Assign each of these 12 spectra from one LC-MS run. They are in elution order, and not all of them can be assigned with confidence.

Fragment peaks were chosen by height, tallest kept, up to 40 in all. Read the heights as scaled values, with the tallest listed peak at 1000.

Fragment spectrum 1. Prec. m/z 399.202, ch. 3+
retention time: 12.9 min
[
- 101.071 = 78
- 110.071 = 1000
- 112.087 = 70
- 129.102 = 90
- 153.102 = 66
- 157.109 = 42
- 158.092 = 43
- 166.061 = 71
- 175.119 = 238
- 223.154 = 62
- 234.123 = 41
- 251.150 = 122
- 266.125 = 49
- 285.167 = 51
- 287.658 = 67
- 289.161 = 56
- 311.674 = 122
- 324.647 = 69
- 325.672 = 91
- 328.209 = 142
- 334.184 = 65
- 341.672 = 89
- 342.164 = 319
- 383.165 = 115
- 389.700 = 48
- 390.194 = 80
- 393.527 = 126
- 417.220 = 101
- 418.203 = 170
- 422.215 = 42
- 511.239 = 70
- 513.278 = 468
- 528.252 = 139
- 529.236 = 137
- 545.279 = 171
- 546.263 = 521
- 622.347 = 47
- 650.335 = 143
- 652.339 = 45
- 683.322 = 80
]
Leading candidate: RQDLHQQ(+0.98)NR, probability 70%; or RQDLHQQN(+0.98)R, probability 15%; or RQDLHQ(+0.98)QNR, probability 15%
Assignments (top candidate): [(175.119, "y(1)"), (289.161, "y(2)"), (418.203, "y(3)"), (546.263, "y(4)"), (683.322, "y(5)"), (342.164, "y(5)++"), (285.167, "b(2)"), (513.278, "b(4)"), (650.335, "b(5)"), (325.672, "b(5)++"), (389.700, "b(6)++"), (511.239, "b(8)++"), (157.109, "y(1)-H2O"), (158.092, "y(1)-NH3"), (528.252, "y(4)-H2O"), (529.236, "y(4)-NH3"), (390.194, "y(6)-NH3++"), (383.165, "b(3)-NH3"), (393.527, "prec-NH3+++"), (223.154, "int(LH-CO)"), (251.150, "int(LH)"), (266.125, "int(HQ)"), (101.071, "imm Q"), (110.071, "imm H"), (112.087, "imm R-NH3")]

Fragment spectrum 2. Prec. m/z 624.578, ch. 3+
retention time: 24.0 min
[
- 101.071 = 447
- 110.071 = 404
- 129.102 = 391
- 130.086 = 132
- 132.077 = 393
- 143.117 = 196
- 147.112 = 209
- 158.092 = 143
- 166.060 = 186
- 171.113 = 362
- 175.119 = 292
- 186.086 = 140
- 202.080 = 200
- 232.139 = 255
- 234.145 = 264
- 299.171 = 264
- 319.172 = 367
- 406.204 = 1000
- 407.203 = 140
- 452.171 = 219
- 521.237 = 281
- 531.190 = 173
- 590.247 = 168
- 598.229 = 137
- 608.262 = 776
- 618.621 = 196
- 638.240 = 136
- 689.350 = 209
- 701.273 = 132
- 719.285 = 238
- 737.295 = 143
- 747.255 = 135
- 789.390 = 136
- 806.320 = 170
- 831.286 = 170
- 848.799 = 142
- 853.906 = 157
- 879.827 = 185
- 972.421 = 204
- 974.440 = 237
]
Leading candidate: LGQEEGHDTGSESDSSGR + an aluminium ion in place of three protons (+23.958 Da) (site open), probability 90%
Species: Mus musculus
Assignments: [(175.119, "y(1)"), (232.139, "y(2)"), (319.172, "y(3)"), (406.204, "y(4)"), (521.237, "y(5)"), (608.262, "y(6)"), (737.295, "y(7)"), (879.827, "y(17)++"), (171.113, "b(2)"), (299.171, "b(3)"), (452.171, "b(4)"), (638.240, "b(6)"), (158.092, "y(1)-NH3"), (590.247, "y(6)-H2O"), (719.285, "y(7)-H2O"), (806.320, "y(8)-H2O"), (143.117, "a(2)"), (186.086, "int(GQ)"), (101.071, "imm Q"), (110.071, "imm H")]

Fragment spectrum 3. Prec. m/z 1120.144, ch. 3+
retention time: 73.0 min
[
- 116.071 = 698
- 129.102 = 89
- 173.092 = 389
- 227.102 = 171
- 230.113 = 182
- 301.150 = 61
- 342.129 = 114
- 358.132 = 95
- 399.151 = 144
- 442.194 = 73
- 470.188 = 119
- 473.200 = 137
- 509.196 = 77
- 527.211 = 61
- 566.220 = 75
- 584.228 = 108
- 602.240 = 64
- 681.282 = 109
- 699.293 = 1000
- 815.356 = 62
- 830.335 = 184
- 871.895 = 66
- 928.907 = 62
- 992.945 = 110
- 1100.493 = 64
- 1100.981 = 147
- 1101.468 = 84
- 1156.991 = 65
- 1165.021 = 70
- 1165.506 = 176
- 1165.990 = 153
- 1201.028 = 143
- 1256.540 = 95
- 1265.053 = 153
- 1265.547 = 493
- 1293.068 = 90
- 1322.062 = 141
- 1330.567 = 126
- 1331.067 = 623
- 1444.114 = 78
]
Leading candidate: KAPESQEDEEERAELNQSEEAEMPEN(+0.98)GAGGP, probability 60%; or KAPESQ(+0.98)EDEEERAELNQSEEAEMPENGAGGP, probability 5%; or something else, probability 35%
Assignments (top candidate): [(116.071, "y(1)"), (173.092, "y(2)"), (230.113, "y(3)"), (301.150, "y(4)"), (473.200, "y(6)"), (602.240, "y(7)"), (699.293, "y(8)"), (830.335, "y(9)"), (1100.493, "b(19)++"), (1265.053, "b(22)++"), (1330.567, "b(23)++"), (584.228, "y(7)-H2O"), (681.282, "y(8)-H2O"), (1256.540, "b(22)-NH3++"), (1322.062, "b(23)-NH3++"), (227.102, "int(PE)"), (342.129, "int(PEN(+0.98))"), (399.151, "int(PEN(+0.98)G)"), (442.194, "int(PESQ)"), (470.188, "int(PEN(+0.98)GA)"), (527.211, "int(PEN(+0.98)GAG)")]

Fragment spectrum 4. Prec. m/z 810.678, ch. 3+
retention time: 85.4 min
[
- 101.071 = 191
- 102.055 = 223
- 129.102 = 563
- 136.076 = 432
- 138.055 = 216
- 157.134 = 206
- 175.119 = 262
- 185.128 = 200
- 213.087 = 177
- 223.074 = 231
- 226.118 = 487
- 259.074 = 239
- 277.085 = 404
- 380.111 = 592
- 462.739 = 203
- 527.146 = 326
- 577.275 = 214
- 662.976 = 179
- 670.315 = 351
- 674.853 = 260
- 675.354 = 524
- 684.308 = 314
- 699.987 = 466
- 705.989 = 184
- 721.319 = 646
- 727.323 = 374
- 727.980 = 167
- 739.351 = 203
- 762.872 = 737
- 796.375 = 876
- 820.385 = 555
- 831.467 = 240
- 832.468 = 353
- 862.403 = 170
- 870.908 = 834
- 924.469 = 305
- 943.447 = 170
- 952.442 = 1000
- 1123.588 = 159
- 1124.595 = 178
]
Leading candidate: C(+47.98)VEM(+15.99)YTDGKWNDKGC(+57.02)LQYR, probability 85%; or something else, probability 15%
Chemical formula: C101H152N28O36S3 | Calculated monoisotopic mass: 2429.0086 Da | Backbone bonds with an ion: 12 of 18 | Species: Mus musculus | Order taken from the database: C1-V2, G8-K9, N11-D12, C15-Y18
Assignments: [(175.119, "y(1)"), (739.351, "y(5)"), (796.375, "y(6)"), (924.469, "y(7)"), (462.739, "y(7)++"), (577.275, "y(9)++"), (670.315, "y(10)++"), (762.872, "y(12)++"), (820.385, "y(13)++"), (870.908, "y(14)++"), (952.442, "y(15)++"), (684.308, "y(16)+++"), (727.323, "y(17)+++"), (380.111, "b(3)"), (527.146, "b(4)"), (862.403, "y(14)-NH3++"), (223.074, "a(2)"), (259.074, "int(EM(+15.99)-H2O)"), (277.085, "int(EM(+15.99))"), (101.071, "imm Q"), (102.055, "imm E"), (136.076, "imm Y")]

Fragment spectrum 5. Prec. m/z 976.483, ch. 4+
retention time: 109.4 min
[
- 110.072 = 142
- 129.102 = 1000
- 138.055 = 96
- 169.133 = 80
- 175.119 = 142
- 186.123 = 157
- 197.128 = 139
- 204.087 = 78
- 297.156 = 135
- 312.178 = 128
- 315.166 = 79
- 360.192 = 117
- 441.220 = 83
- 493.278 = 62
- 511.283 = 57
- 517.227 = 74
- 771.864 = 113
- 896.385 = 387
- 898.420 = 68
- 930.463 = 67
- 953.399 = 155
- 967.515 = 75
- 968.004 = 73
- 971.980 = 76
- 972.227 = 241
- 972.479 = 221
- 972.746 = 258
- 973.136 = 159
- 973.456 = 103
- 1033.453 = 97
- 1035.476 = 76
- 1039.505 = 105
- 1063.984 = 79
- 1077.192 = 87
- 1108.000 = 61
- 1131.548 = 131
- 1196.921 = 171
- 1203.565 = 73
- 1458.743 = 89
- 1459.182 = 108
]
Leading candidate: unidentified

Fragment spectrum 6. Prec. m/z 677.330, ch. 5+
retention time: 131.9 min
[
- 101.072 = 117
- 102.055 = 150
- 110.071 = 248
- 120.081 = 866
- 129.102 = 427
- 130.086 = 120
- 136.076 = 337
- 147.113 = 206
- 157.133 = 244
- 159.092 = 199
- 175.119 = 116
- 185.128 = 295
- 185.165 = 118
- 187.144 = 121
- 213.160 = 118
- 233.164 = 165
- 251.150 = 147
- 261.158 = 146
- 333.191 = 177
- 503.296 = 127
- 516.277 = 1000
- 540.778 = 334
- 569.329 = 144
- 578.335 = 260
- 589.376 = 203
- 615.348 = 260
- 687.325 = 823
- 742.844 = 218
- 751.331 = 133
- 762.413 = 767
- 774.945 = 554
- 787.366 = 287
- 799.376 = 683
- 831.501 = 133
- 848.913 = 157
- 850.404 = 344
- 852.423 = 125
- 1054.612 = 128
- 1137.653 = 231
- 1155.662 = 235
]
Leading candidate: HLND(+57.02)DVVKIDFEDVIAEPEGTHSFDGIWK, probability 15%; or HLNDD(+57.02)VVKIDFEDVIAEPEGTHSFDGIWK, probability 15%; or something else, probability 70%
Assignments (top candidate): [(147.113, "y(1)"), (333.191, "y(2)"), (503.296, "y(4)"), (852.423, "y(7)"), (687.325, "y(12)++"), (787.366, "y(14)++"), (251.150, "b(2)"), (751.331, "b(6)"), (850.404, "b(7)"), (799.376, "b(13)++"), (848.913, "b(14)++"), (129.102, "y(1)-H2O"), (130.086, "y(1)-NH3"), (742.844, "y(13)-H2O++"), (157.133, "int(IA-CO)"), (185.128, "int(IA)"), (185.165, "int(VI-CO)"), (213.160, "int(VI)"), (102.055, "imm E"), (110.071, "imm H"), (120.081, "imm F"), (159.092, "imm W")]

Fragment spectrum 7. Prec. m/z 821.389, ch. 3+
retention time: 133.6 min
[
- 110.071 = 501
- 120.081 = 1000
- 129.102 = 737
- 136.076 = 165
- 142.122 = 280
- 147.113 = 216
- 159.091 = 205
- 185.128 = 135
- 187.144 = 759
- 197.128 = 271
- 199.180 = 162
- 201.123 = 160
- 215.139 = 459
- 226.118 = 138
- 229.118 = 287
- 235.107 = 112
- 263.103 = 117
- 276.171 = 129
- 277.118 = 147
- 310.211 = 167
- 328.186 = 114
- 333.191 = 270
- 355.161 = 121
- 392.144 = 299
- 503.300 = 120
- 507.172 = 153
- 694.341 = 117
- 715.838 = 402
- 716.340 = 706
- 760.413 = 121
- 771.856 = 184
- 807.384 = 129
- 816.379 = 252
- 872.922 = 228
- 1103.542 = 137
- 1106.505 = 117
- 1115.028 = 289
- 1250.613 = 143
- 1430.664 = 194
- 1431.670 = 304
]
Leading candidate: IDFEDVIAEPEGTH(+57.02)SFDGIWK, probability 25%; or IDFEDVIAEPEGTHSFD(+57.02)GIWK, probability 5%; or something else, probability 70%
Assignments (top candidate): [(147.113, "y(1)"), (333.191, "y(2)"), (503.300, "y(4)"), (1430.664, "y(12)"), (715.838, "y(12)++"), (229.118, "b(2)"), (129.102, "y(1)-H2O"), (201.123, "a(2)"), (328.186, "int(DVI)"), (392.144, "int(DFE)"), (507.172, "int(DFED)"), (110.071, "imm H"), (120.081, "imm F"), (159.091, "imm W"), (1431.670, "y(12) iso1")]

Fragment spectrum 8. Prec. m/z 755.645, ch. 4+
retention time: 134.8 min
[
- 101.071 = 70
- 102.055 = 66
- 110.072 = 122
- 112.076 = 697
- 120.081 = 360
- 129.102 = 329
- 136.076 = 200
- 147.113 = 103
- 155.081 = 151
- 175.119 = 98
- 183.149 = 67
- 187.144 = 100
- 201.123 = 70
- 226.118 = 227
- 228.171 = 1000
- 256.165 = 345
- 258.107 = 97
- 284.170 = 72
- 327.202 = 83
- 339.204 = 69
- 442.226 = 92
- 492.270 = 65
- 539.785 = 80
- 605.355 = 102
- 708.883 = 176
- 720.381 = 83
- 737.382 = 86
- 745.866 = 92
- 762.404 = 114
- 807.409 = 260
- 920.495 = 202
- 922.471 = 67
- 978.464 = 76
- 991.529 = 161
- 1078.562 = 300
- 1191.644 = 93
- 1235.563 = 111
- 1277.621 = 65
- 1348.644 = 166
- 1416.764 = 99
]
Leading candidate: K(+27.99)VADALANAAGHLDDLPGALSALSDLHAHK, probability 75%; or (+27.99)-KVADALANAAGHLDDLPGALSALSDLHAHK, probability 15%; or something else, probability 10%
Assignments (top candidate): [(147.113, "y(1)"), (284.170, "y(2)"), (492.270, "y(4)"), (605.355, "y(5)"), (720.381, "y(6)"), (807.409, "y(7)"), (920.495, "y(8)"), (991.529, "y(9)"), (1078.562, "y(10)"), (539.785, "y(10)++"), (1191.644, "y(11)"), (1416.764, "y(14)"), (708.883, "y(14)++"), (256.165, "b(2)"), (327.202, "b(3)"), (442.226, "b(4)"), (745.866, "b(15)++"), (129.102, "a(1)"), (228.171, "a(2)"), (155.081, "int(PG)"), (201.123, "int(LS)"), (226.118, "int(PGA)"), (258.107, "int(ADA)"), (339.204, "int(LPGA)"), (110.072, "imm H")]

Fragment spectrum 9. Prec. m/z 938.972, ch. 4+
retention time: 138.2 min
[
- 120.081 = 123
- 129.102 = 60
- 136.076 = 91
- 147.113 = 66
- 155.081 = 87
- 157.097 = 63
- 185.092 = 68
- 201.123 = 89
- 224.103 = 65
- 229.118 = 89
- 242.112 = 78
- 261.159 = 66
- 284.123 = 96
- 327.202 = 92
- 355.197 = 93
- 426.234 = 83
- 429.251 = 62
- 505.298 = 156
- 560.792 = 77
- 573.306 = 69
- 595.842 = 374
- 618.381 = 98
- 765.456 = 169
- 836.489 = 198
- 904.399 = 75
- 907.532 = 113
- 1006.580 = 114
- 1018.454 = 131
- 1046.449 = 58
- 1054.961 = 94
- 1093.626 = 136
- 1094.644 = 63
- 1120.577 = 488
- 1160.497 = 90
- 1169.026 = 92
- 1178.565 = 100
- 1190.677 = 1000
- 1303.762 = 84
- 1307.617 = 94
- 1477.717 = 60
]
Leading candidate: not identified

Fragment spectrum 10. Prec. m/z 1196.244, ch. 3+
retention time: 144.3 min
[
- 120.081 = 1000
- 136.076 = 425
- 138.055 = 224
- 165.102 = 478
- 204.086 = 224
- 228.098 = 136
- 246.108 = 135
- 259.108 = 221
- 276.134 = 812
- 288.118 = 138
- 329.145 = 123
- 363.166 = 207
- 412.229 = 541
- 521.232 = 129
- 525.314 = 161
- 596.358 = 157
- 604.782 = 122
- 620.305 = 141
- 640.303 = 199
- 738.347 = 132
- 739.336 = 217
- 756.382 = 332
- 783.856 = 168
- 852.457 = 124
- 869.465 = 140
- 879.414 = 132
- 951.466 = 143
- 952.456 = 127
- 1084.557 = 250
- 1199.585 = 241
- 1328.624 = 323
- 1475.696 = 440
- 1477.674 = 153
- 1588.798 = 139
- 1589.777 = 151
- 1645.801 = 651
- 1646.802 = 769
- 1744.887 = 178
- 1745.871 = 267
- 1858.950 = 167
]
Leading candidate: FQSSAVM(+15.99)ALQEASEAYLVGLFEDTNLC(+57.02)AIH(+57.02)AK, probability 70%; or something else, probability 30%
Assignments: [(412.229, "y(3)"), (525.314, "y(4)"), (756.382, "y(6)"), (869.465, "y(7)"), (1084.557, "y(9)"), (1199.585, "y(10)"), (1328.624, "y(11)"), (1475.696, "y(12)"), (738.347, "y(12)++"), (1645.801, "y(14)"), (276.134, "b(2)"), (363.166, "b(3)"), (521.232, "b(5)"), (620.305, "b(6)"), (951.466, "b(9)"), (259.108, "b(2)-NH3"), (1477.674, "b(14)-H2O"), (228.098, "int(SSA-H2O)"), (246.108, "int(SSA)"), (288.118, "int(EAS)"), (329.145, "int(QEA)"), (120.081, "imm F"), (136.076, "imm Y"), (1646.802, "y(14) iso1")]

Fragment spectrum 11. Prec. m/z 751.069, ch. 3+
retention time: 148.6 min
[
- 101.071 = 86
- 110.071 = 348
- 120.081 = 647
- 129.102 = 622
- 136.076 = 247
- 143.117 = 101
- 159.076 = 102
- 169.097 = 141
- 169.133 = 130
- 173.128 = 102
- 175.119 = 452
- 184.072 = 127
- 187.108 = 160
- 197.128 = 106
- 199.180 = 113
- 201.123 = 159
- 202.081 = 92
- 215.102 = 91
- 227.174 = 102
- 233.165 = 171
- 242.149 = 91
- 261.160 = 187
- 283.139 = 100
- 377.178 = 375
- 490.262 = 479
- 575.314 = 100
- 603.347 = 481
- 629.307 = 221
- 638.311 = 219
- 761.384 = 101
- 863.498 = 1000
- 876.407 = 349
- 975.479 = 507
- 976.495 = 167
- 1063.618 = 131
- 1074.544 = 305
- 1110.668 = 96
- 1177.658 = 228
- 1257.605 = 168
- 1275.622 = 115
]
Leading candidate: KFAEVE(+57.02)DVVNSILFLLSDR, probability 55%; or KFAE(+57.02)VEDVVNSILFLLSDR, probability 5%; or KFAEVED(+57.02)VVNSILFLLSDR, probability 5%; or something else, probability 35%
Assignments (top candidate): [(175.119, "y(1)"), (377.178, "y(3)"), (490.262, "y(4)"), (603.347, "y(5)"), (863.498, "y(7)"), (1063.618, "y(9)"), (1177.658, "y(10)"), (575.314, "b(5)"), (761.384, "b(6)"), (876.407, "b(7)"), (975.479, "b(8)"), (1074.544, "b(9)"), (1275.622, "b(11)"), (638.311, "b(11)++"), (1257.605, "b(11)-H2O"), (629.307, "b(11)-H2O++"), (173.128, "int(SI-CO)"), (184.072, "int(NS-H2O)"), (187.108, "int(DV-CO)"), (199.180, "int(IL-CO)"), (201.123, "int(SI)"), (202.081, "int(NS)"), (215.102, "int(DV)"), (227.174, "int(IL)"), (233.165, "int(LF-CO)"), (261.160, "int(LF)"), (120.081, "imm F")]

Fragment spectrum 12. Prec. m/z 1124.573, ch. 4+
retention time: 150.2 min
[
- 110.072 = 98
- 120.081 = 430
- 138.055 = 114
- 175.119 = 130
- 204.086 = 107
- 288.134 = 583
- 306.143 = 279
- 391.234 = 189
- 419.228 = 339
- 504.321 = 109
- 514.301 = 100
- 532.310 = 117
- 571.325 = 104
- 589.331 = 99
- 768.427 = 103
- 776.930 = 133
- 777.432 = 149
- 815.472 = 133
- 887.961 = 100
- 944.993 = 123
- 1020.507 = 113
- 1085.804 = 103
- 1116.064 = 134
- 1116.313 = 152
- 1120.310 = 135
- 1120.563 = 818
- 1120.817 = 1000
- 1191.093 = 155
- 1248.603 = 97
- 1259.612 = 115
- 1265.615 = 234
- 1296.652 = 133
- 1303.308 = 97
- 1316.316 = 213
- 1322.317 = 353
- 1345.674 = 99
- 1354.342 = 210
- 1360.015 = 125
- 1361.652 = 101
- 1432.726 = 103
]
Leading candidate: GTFLLGLAETSLAGVANHLLDC(+57.02)FIYEDQIRPQDREELLR with a sodium ion in place of a proton (+21.982 Da) (unlocalised), probability 40%; or something else, probability 60%
Assignments: [(175.119, "y(1)"), (815.472, "y(6)"), (776.930, "y(12)++"), (306.143, "b(3)"), (419.228, "b(4)"), (532.310, "b(5)"), (589.331, "b(6)"), (887.961, "b(18)++"), (768.427, "y(12)-NH3++"), (288.134, "b(3)-H2O"), (514.301, "b(5)-H2O"), (571.325, "b(6)-H2O"), (391.234, "a(4)"), (504.321, "a(5)"), (1120.310, "prec-NH3++++"), (110.072, "imm H"), (120.081, "imm F"), (777.432, "y(12)++ iso1")]

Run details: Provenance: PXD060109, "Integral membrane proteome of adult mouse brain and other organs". Species of origin: Mus musculus. Enzyme used for proteolysis: trypsin.